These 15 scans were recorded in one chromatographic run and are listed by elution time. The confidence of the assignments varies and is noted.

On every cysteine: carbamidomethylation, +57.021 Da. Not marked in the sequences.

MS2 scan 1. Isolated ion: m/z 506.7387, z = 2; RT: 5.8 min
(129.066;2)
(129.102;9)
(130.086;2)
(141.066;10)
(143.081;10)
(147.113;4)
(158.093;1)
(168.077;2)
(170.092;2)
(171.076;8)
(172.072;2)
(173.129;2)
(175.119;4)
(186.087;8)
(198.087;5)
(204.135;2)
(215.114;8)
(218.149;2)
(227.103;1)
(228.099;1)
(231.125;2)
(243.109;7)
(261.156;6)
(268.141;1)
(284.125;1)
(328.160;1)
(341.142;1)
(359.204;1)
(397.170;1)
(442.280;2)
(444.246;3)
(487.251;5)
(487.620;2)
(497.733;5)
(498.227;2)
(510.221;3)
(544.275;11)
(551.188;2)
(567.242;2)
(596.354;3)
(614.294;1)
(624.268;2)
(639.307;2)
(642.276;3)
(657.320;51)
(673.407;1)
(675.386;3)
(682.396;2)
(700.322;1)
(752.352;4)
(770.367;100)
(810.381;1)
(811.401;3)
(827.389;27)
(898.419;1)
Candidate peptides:
#1 GGAGP[Oxidation]P[Oxidation]GPEGGK (0.90)
Fragment ions: 129.066 (int GA) | 129.102 (y1-H2O) | 130.086 (y1-NH3) | 143.081 (int GP[Oxidation]-CO) | 147.113 (y1) | 158.093 (a3) | 168.077 (b3-H2O) | 171.076 (int GP[Oxidation]) | 186.087 (b3) | 204.135 (y2) | 215.114 (a4) | 227.103 (int P[Oxidation]P[Oxidation]) | 243.109 (b4) | 261.156 (y3) | 284.125 (int GP[Oxidation]P[Oxidation]) | 397.170 (int P[Oxidation]GPE) | 487.251 (y5) | 497.733 (p-H2O++) | 498.227 (p-NH3++) | 510.221 (int P[Oxidation]P[Oxidation]GPE) | 544.275 (y6) | 567.242 (int P[Oxidation]P[Oxidation]GPEG) | 639.307 (y7-H2O) | 657.320 (y7) | 752.352 (y8-H2O) | 770.367 (y8) | 827.389 (y9) | 898.419 (y10)

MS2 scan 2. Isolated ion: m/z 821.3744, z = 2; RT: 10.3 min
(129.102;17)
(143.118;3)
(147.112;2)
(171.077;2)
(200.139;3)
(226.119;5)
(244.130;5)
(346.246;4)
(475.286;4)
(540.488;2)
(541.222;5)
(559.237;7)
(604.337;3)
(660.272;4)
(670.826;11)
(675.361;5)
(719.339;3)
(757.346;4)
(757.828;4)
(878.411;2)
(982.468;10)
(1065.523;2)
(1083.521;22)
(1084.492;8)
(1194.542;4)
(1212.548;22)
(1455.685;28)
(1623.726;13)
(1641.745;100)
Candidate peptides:
#1 ADDKETCFAEEGK[Methyl]K (0.85)
Fragment ions: 129.102 (y1-H2O) | 147.112 (y1) | 200.139 (int GK[Methyl]) | 244.130 (int DK) | 346.246 (y3) | 475.286 (y4) | 541.222 (b5-H2O) | 559.237 (b5) | 604.337 (y5) | 660.272 (b6) | 670.826 (y11++) | 675.361 (y6) | 719.339 (y12-H2O++) | 982.468 (y8) | 1065.523 (y9-H2O) | 1083.521 (y9) | 1194.542 (y10-H2O) | 1212.548 (y10) | 1455.685 (y12) | 1641.745 (p)

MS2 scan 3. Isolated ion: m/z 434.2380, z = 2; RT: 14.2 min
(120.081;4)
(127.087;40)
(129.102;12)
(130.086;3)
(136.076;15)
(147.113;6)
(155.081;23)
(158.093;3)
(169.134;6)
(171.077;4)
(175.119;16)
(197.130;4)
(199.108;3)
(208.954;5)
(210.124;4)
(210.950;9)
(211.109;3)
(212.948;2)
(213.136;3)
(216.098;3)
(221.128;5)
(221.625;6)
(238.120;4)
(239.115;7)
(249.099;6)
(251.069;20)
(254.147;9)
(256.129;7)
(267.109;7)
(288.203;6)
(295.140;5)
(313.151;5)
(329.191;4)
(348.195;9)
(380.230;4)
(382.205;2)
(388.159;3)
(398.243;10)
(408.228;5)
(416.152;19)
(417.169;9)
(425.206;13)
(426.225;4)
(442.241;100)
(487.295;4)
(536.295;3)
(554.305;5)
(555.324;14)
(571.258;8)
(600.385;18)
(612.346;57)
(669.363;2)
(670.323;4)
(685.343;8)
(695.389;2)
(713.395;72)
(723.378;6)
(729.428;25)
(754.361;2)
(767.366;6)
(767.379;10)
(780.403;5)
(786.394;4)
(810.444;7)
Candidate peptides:
#1 GPTGLP[Oxidation]GPR (0.75)
Fragment ions: 127.087 (a2) | 155.081 (b2) | 158.093 (y1-NH3) | 171.077 (int P[Oxidation]G) | 175.119 (y1) | 199.108 (int PT) | 221.625 (y4++) | 238.120 (b3-H2O) | 256.129 (b3) | 295.140 (b4-H2O) | 313.151 (b4) | 329.191 (y3) | 348.195 (y7-H2O++) | 408.228 (b5-H2O) | 442.241 (y4) | 555.324 (y5) | 612.346 (y6) | 695.389 (y7-H2O) | 713.395 (y7) | 810.444 (y8)

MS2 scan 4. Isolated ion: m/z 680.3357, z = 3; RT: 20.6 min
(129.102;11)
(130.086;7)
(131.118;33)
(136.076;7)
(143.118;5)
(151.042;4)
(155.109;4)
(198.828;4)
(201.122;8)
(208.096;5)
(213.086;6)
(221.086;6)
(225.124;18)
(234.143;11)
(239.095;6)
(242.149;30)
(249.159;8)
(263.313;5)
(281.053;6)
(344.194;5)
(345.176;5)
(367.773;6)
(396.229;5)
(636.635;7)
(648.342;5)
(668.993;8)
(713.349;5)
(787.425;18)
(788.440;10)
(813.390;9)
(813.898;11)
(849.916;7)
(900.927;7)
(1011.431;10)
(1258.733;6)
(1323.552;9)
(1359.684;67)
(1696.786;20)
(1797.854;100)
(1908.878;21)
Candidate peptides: none found

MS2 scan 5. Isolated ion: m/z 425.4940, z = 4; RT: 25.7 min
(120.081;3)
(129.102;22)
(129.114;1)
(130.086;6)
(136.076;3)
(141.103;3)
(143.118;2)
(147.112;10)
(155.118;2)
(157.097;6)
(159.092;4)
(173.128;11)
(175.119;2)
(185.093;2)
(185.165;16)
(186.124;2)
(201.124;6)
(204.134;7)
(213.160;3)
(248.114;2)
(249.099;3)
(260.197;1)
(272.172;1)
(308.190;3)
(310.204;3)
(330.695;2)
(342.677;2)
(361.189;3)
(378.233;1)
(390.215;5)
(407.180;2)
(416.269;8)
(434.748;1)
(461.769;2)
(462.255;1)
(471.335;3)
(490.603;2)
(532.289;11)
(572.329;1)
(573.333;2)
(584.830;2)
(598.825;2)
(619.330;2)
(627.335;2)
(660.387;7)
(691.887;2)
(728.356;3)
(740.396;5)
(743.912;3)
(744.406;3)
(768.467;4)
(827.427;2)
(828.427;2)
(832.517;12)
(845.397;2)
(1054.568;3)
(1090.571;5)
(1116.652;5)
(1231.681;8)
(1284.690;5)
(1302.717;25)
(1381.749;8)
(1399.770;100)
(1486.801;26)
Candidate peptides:
#1 VLSPADK[Methyl]TNVKAAWGK (0.80)
Fragment ions: 129.102 (y1-H2O) | 130.086 (y1-NH3) | 147.112 (y1) | 157.097 (int SP-CO) | 159.092 (imm(W)) | 173.128 (int LS-CO) | 185.093 (int SP) | 185.165 (a2) | 186.124 (y2-H2O) | 201.124 (int LS) | 204.134 (y2) | 213.160 (b2) | 330.695 (y6++) | 390.215 (y3) | 532.289 (y5) | 660.387 (y6) | 743.912 (y14++) | 1116.652 (y10) | 1231.681 (y11) | 1302.717 (y12) | 1381.749 (y13-H2O) | 1399.770 (y13) | 1486.801 (y14)

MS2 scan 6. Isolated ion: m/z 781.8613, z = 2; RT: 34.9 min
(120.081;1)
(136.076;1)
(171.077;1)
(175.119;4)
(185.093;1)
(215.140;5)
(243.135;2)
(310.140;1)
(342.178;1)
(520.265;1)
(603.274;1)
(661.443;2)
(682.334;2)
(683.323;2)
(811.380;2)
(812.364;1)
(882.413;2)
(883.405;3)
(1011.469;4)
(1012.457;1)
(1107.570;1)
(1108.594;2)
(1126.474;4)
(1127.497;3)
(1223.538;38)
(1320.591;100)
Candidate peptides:
#1 ELPPDQ[Deamidated]AEYCIAR (0.90)
Fragment ions: 136.076 (imm(Y)) | 175.119 (y1) | 215.140 (a2) | 243.135 (b2) | 310.140 (int PPD) | 603.274 (y10-H2O++) | 682.334 (y5) | 811.380 (y6) | 882.413 (y7) | 1011.469 (y8) | 1126.474 (y9) | 1223.538 (y10) | 1320.591 (y11)

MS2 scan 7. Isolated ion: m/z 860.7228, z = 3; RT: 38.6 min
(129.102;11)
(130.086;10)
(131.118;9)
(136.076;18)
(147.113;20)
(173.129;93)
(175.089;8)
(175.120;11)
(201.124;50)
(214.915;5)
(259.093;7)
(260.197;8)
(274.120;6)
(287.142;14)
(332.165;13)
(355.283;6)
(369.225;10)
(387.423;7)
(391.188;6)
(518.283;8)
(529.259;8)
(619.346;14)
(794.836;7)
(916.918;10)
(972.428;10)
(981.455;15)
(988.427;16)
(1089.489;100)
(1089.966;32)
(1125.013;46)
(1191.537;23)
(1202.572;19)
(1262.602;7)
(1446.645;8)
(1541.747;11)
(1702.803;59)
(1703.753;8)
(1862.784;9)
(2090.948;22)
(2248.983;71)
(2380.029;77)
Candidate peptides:
#1 SLMASEEEYSTK[Acetyl]EDKYEEEIK (0.20)
#2 SLMASEEEYSTKEDK[Acetyl]YEEEIK (0.10)
The doubt is over which residue is modified.
Fragment ions, assuming the first: 129.102 (y1-H2O) | 130.086 (y1-NH3) | 136.076 (imm(Y)) | 147.113 (y1) | 173.129 (a2) | 201.124 (b2) | 259.093 (int EE) | 260.197 (y2) | 332.165 (b3) | 518.283 (y4) | 916.918 (y14++) | 972.428 (y15-H2O++) | 981.455 (y15++) | 1089.489 (y17++) | 1125.013 (y18++) | 2090.948 (y16) | 2248.983 (y18) | 2380.029 (y19)

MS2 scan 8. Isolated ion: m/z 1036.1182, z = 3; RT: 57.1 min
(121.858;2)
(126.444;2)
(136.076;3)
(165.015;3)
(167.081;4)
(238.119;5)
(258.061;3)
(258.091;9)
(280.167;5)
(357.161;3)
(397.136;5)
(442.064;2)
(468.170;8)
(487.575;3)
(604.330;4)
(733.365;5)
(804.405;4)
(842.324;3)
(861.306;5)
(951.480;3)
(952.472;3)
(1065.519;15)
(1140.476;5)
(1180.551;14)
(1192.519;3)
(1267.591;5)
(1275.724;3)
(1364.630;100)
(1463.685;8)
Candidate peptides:
#1 DDPSAPCVSCPCPLSVPSN[Deamidated]NFAEGCVLR (0.90)
Fragment ions: 258.091 (int PC) | 357.161 (int PCV) | 397.136 (b4-H2O) | 468.170 (b5-H2O) | 604.330 (y5) | 733.365 (y6) | 804.405 (y7) | 842.324 (b8) | 951.480 (y8) | 1065.519 (y9) | 1180.551 (y10) | 1267.591 (y11) | 1364.630 (y12) | 1463.685 (y13)

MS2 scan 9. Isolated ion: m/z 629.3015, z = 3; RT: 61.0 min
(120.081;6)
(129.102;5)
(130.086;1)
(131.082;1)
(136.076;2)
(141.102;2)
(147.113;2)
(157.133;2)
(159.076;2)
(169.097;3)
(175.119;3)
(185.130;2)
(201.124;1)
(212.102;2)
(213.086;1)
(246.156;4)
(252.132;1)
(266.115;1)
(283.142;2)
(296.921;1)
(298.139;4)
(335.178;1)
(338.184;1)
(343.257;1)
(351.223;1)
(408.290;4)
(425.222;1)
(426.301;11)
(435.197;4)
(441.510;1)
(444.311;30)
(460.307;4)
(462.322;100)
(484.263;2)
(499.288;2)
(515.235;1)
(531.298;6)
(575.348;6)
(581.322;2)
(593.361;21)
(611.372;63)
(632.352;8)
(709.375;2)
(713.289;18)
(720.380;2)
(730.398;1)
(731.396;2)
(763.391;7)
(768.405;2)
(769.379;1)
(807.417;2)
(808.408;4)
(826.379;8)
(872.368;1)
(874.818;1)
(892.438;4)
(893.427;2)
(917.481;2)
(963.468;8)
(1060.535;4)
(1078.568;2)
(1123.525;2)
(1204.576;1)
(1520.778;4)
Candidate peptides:
#1 YRN[Deamidated]YDIPAEMTGLWR (0.95)
Fragment ions: 136.076 (imm(Y)) | 175.119 (y1) | 435.197 (b3) | 531.298 (y4) | 632.352 (y5) | 713.289 (b5) | 763.391 (y6) | 826.379 (b6) | 892.438 (y7) | 963.468 (y8) | 1060.535 (y9) | 1123.525 (b9)

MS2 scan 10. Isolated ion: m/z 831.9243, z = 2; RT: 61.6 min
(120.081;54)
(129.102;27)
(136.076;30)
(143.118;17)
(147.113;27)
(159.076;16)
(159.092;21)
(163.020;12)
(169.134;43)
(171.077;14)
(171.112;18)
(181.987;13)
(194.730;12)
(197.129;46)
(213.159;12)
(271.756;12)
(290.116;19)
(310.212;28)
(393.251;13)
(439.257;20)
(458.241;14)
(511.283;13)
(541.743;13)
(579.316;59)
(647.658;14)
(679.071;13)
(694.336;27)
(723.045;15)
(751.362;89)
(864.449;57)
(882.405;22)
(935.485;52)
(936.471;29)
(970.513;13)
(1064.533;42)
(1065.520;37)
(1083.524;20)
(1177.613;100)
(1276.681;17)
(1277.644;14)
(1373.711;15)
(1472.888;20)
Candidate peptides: unassigned

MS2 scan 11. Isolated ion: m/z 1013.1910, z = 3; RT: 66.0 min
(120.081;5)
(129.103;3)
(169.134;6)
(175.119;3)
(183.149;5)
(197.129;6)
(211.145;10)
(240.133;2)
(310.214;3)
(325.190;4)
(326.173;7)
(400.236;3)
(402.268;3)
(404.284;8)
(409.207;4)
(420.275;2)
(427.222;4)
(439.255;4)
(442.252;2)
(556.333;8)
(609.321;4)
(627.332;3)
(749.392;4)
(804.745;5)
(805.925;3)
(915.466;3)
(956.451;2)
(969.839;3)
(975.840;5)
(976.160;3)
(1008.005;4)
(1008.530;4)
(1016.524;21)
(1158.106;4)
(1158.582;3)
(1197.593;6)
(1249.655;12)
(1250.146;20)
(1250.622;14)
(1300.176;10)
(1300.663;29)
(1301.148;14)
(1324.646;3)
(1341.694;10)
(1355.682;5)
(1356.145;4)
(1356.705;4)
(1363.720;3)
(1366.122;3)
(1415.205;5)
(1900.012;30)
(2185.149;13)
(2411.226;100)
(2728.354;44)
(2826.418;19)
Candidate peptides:
#1 LPVQ[Deamidated]TSPEGLDAAFIGVPLDTGTSNRPGAR (0.98)
Fragment ions: 120.081 (imm(F)) | 169.134 (int PV-CO) | 175.119 (y1) | 183.149 (a2) | 197.129 (int PV) | 211.145 (b2) | 310.214 (b3) | 326.173 (int PVQ[Deamidated]) | 400.236 (y4) | 427.222 (int PVQ[Deamidated]T) | 439.255 (b4) | 556.333 (y5) | 609.321 (b6-H2O) | 627.332 (b6) | 749.392 (y15++) | 805.925 (y16++) | 915.466 (y9) | 1008.005 (y20++) | 1016.524 (y10) | 1197.593 (y24-NH3++) | 1249.655 (y25++) | 1250.146 (y25++ isotope) | 1300.176 (y26++) | 1324.646 (y13-NH3) | 1341.694 (y13) | 1355.682 (y27-H2O++) | 1356.145 (y27-NH3++) | 1900.012 (y19) | 2185.149 (y22) | 2411.226 (y24) | 2728.354 (y27)

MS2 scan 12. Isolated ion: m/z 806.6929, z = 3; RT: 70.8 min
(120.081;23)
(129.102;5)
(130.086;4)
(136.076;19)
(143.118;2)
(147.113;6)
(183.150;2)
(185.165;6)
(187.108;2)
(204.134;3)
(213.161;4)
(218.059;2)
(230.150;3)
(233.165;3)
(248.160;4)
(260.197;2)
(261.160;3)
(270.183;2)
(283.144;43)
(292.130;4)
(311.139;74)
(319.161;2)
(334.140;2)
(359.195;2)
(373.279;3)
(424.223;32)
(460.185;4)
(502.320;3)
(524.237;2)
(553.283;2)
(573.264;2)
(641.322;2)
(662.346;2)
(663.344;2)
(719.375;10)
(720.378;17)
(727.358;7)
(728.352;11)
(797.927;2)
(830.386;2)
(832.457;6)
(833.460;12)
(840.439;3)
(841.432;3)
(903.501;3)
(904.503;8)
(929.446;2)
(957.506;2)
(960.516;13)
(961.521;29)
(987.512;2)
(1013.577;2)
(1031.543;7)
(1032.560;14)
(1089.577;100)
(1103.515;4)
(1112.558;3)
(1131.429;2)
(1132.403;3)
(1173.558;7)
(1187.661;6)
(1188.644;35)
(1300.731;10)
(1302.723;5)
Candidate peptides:
#1 FGSYCPTTCGIADFLSTYQ[Deamidated]TK (0.85)
Fragment ions: 120.081 (imm(F)) | 129.102 (y1-H2O) | 130.086 (y1-NH3) | 136.076 (imm(Y)) | 147.113 (y1) | 230.150 (y2-H2O) | 248.160 (y2) | 292.130 (b3) | 359.195 (y3-H2O) | 641.322 (y5) | 728.352 (y6) | 841.432 (y7) | 1103.515 (y9) | 1131.429 (b10)

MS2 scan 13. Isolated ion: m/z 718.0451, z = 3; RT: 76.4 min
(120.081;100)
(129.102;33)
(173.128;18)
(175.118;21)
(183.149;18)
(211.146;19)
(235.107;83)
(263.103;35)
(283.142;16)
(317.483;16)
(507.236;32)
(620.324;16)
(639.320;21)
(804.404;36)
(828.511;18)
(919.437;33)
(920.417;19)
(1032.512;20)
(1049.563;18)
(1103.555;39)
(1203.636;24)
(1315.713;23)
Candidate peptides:
#1 DFQPVLHLVALN[Deamidated]SPLSGGMR (0.90)
Fragment ions: 120.081 (imm(F)) | 175.118 (y1) | 183.149 (int PL-CO) | 211.146 (int PL) | 235.107 (a2) | 263.103 (b2) | 507.236 (y5) | 620.324 (y6) | 804.404 (y8) | 919.437 (y9) | 1032.512 (y10) | 1049.563 (b9) | 1103.555 (y11) | 1315.713 (y13)

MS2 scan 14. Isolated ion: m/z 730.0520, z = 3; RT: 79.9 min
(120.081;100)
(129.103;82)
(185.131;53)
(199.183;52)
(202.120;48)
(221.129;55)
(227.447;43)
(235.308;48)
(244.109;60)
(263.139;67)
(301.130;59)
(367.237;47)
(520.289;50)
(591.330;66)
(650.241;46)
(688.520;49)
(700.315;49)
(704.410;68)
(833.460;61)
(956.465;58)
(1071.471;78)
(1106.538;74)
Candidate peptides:
#1 GWGVSVVVGVAASGEEIATRPF (0.90)
Fragment ions: 120.081 (imm(F)) | 185.131 (int IA) | 244.109 (b2) | 263.139 (y2) | 301.130 (b3) | 520.289 (y4) | 591.330 (y5) | 704.410 (y6) | 833.460 (y7)

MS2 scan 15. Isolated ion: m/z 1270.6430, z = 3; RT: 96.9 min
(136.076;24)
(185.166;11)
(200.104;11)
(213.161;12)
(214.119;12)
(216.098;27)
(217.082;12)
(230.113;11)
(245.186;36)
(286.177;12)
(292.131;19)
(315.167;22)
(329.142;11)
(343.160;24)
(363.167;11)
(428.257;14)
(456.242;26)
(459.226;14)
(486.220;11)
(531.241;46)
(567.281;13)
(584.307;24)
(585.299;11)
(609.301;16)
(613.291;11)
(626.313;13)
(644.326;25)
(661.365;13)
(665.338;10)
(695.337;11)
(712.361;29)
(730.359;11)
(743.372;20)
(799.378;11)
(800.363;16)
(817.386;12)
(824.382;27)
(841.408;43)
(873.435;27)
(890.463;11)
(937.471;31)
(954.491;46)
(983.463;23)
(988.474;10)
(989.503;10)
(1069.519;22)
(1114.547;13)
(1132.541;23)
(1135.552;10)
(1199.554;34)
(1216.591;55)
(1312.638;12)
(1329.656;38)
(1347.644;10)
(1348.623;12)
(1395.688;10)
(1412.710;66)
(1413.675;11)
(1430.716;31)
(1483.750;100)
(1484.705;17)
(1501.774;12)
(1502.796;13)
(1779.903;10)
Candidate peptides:
#1 LDNLQQEIDFLTALYQAELSQMQTQISETNVIL (0.90)
Fragment ions: 136.076 (imm(Y)) | 185.166 (int VI-CO) | 200.104 (int QA) | 213.161 (int VI) | 214.119 (int NV) | 216.098 (int SQ) | 217.082 (int SE) | 230.113 (int QT) | 245.186 (y2) | 286.177 (int LTA) | 292.131 (int YQ) | 315.167 (a3) | 343.160 (b3) | 363.167 (int YQA) | 456.242 (b4) | 486.220 (int QEID) | 567.281 (b5-NH3) | 584.307 (b5) | 695.337 (b6-NH3) | 712.361 (b6) | 824.382 (b7-NH3) | 841.408 (b7) | 937.471 (b8-NH3) | 954.491 (b8) | 1069.519 (b9) | 1199.554 (b10-NH3) | 1216.591 (b10) | 1312.638 (b11-NH3) | 1329.656 (b11) | 1412.710 (b12-H2O) | 1413.675 (b12-NH3) | 1430.716 (b12) | 1483.750 (b13-H2O) | 1484.705 (b13-NH3) | 1501.774 (b13)

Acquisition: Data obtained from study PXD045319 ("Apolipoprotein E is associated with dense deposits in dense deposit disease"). Origin (species): Homo sapiens. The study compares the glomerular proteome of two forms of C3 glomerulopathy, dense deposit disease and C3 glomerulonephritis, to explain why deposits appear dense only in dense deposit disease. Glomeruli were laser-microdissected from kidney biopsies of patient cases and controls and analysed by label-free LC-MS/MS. Conditions of this sample: material: laser-microdissected glomeruli (FFPE kidney biopsy). Protease: trypsin.